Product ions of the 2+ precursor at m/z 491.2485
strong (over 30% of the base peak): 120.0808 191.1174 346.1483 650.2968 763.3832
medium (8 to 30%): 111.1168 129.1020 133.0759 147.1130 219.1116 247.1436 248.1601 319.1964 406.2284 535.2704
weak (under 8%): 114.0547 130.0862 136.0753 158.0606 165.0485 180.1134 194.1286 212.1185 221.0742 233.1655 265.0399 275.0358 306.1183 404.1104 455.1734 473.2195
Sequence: AFLDESATK
Probability: 99%
Molecular formula: C43H68N10O16; Calculated mass: 980.4815 Da; Error: +1.0 ppm; Matched intensity: 69%; Protein match: Fatty acid synthase subunit alpha (DASC09_027220, A0AAV5QKT0); Neutral mass: 980.482 Da; Order taken from the database: A1-F2
Peak assignments: 120.0808 F immonium | 129.1020 y(1)-H2O | 130.0862 y(1)-NH3 | 147.1130 y(1) | 191.1174 a(2) | 219.1116 b(2) | 248.1601 y(2) | 319.1964 y(3) | 406.2284 y(4) | 535.2704 y(5) | 650.2968 y(6) | 763.3832 y(7)

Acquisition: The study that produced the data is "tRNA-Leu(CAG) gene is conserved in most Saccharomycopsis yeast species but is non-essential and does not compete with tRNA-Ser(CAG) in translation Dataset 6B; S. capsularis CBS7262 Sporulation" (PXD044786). The sample material stems from Saccharomycopsis capsularis. Sample details: strain: CBS7262; material: cells; treatment: sporulation conditions; medium: YM agar; time: 24 days at 25°C. The enzyme used for digestion was trypsin. For these measurements the instrument was Q Exactive. These are deconvoluted peaks, so an ion of higher charge, the precursor included, can appear at its 1+ m/z.